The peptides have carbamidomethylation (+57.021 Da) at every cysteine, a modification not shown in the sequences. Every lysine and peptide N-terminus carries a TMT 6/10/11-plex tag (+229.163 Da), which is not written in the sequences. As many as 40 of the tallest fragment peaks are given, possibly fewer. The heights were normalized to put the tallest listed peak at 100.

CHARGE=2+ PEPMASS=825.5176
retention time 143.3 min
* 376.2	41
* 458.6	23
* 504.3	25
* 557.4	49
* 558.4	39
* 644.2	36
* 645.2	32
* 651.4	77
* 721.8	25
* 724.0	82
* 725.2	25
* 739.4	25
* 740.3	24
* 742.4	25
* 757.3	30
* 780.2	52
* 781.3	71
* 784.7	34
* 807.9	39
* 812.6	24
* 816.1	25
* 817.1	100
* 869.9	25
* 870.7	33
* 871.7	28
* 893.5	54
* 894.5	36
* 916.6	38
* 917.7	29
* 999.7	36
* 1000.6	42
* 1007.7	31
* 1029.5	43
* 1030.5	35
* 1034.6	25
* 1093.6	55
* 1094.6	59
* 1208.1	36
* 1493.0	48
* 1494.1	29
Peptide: TLLSIIEFQK (almost certain)
Formula: C72[13C]8H134N14[15N]2O20
Calculated monoisotopic mass: 1649.0169 Da
Matched intensity: 35%
Bonds covered: 7 of 9
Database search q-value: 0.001
Observed mass: 1649.021 Da
Ion assignments: 376.2 [y1], 504.3 [y2], 557.4 [b3], 644.2 [b4], 651.4 [y3], 739.4 [b5-H2O], 757.3 [b5], 780.2 [y4], 870.7 [b6], 893.5 [y5], 894.5 [y5 iso1], 999.7 [b7], 1093.6 [y7]

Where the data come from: This sample is of Paratrimastix pyriformis origin. The sample: material: cells; tmt channels: differential centrifugation subcellular fractions (LOPIT). Protease used: trypsin. Mass spectrometer: Orbitrap Fusion. Fragmentation method: CID. Low-resolution MS/MS; allow 0.5 m/z on fragment masses.